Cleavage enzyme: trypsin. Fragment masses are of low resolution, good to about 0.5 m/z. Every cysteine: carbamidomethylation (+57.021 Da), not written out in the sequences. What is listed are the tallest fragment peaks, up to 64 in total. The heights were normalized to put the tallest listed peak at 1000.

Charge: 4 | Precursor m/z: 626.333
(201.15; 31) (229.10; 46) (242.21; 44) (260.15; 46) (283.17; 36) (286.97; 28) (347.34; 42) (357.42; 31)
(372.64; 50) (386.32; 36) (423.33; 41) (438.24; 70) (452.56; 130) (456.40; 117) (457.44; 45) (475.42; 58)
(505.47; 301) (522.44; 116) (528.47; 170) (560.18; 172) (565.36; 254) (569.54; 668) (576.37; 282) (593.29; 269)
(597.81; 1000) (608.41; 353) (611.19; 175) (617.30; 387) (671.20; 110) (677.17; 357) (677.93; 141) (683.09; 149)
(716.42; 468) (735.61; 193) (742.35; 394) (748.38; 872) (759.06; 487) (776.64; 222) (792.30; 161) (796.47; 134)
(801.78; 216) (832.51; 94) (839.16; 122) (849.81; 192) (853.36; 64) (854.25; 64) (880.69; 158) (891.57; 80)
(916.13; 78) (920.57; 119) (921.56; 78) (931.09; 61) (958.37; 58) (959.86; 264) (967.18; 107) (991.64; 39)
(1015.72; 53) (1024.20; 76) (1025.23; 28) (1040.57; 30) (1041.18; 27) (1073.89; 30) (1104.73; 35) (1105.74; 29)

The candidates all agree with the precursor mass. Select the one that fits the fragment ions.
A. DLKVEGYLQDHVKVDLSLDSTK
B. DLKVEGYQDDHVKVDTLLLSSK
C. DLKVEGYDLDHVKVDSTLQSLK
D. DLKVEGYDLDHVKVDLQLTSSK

C
Totals of matched b and y ions: 15 for A, 13 for B, 28 for C and 23 for D.

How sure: confident, 99%
What each peak is: {"201.15": "a2", "229.10": "b2", "242.21": "y2-H2O", "260.15": "y2", "347.34": "y3", "438.24": "b4-H2O", "452.56": "y12+++", "456.40": "b4", "457.44": "b4 isotope", "475.42": "y4", "528.47": "y14+++", "576.37": "b15+++", "683.09": "y18+++", "716.42": "y19+++", "735.61": "y13++", "759.06": "y20+++", "776.64": "y7", "792.30": "y14++", "796.47": "y21+++", "849.81": "y15++", "891.57": "y8", "920.57": "b8", "921.56": "b8 isotope", "931.09": "y16++", "959.86": "y17++", "1024.20": "y18++", "1073.89": "y19++"}